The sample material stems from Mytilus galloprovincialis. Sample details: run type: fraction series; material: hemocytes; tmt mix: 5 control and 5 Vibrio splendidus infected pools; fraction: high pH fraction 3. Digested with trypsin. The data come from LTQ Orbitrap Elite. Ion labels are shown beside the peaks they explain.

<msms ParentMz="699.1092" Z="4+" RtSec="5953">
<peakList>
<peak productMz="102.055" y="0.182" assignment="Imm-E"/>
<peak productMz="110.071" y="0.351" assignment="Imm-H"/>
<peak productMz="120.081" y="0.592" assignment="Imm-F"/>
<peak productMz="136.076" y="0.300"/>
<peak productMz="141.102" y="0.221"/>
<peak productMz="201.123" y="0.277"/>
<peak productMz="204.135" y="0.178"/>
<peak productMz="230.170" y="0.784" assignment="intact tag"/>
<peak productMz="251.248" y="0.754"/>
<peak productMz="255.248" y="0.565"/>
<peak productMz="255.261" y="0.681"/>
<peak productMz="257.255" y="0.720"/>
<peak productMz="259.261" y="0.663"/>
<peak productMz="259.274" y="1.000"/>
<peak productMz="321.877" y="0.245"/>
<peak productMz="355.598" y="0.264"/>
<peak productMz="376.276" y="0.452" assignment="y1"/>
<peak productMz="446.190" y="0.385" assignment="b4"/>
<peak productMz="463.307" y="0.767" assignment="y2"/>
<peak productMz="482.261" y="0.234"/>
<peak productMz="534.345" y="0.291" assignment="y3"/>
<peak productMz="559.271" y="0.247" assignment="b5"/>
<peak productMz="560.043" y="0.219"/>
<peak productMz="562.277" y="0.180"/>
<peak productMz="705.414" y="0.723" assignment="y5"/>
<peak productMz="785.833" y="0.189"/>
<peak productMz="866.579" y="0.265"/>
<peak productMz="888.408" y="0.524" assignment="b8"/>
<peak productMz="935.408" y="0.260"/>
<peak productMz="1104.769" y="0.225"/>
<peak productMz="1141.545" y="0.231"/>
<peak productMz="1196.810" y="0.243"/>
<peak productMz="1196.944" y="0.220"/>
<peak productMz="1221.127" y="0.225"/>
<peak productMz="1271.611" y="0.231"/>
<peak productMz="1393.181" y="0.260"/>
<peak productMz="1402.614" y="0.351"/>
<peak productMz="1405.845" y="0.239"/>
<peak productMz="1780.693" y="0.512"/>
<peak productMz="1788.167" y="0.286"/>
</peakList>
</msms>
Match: NGHHIQNSPFQITVGESELGNASK(tmt)
Match confidence: 90%
Mods: a TMT 6/10/11-plex tag on K24
Elemental formula: C117[13C]4H190N35[15N]O40
Calculated monoisotopic mass: 2792.4045 Da
Mass error: +1.2 ppm
Explained intensity: 34%
Organism: Mytilus galloprovincialis
Observed mass: 2792.408 Da